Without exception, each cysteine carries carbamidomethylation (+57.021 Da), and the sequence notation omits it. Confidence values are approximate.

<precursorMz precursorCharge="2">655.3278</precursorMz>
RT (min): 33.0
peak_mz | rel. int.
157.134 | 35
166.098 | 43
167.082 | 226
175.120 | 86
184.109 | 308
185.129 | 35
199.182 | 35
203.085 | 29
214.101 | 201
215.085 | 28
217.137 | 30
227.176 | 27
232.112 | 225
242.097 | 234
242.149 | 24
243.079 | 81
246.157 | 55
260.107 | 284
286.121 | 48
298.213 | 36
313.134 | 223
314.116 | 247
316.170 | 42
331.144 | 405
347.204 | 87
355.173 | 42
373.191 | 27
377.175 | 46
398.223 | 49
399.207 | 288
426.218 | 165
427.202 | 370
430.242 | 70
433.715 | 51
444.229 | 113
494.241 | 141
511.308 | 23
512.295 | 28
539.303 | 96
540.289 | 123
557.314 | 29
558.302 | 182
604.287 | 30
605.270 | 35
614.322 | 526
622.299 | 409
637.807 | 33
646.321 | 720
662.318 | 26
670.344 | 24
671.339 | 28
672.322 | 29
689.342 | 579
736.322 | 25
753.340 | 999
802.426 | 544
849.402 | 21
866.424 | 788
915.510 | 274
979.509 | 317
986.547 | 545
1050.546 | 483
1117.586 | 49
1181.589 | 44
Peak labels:
m/z 175.120: y1+
m/z 246.157: y2+
m/z 347.204: y3+
m/z 494.241: y4+
m/z 622.299: y5+
m/z 753.340: y6+
m/z 377.175: y6++
m/z 866.424: y7+
m/z 433.715: y7++
m/z 979.509: y8+
m/z 1050.546: y9+
m/z 1181.589: y10+
m/z 260.107: b2+
m/z 331.144: b3+
m/z 444.229: b4+
m/z 557.314: b5+
m/z 430.242: y4-CH4SO+
m/z 558.302: y5-CH4SO+
m/z 604.287: y5-H2O+
m/z 605.270: y5-NH3+
m/z 689.342: y6-CH4SO+
m/z 802.426: y7-CH4SO+
m/z 849.402: y7-NH3+
m/z 915.510: y8-CH4SO+
m/z 986.547: y9-CH4SO+
m/z 1117.586: y10-CH4SO+
m/z 242.097: b2-H2O+
m/z 243.079: b2-NH3+
m/z 313.134: b3-H2O+
m/z 314.116: b3-NH3+
m/z 426.218: b4-H2O+
m/z 427.202: b4-NH3+
m/z 539.303: b5-H2O+
m/z 540.289: b5-NH3+
m/z 670.344: b6-H2O+
m/z 232.112: a2+
m/z 646.321: parent-H2O++
m/z 157.134: internal AL-CO
m/z 185.129: internal AL
m/z 199.182: internal LL-CO
m/z 203.085: internal MA
m/z 227.176: internal LL
m/z 298.213: internal ALL
m/z 316.170: internal MAL
m/z 373.191: internal LMQ
What it could be:
1. QMALLMQM(+15.99)TAR | 99%
Mods: oxidation on M8; Elemental formula: C53H96N16O16S3; Monoisotopic mass: 1308.6352 Da; Precursor mass error: +4.4 ppm; Intensity explained: 82%; Source protein: Ankyrin repeat domain-containing protein 12 (ANKRD12, Q6UB98); Protein positions: 136-146; Protein's organism: Homo sapiens; Residues whose order the peaks leave open: none

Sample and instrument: The origin of the sample is Homo sapiens. The protease here was trypsin. Note that fragmentation was by HCD.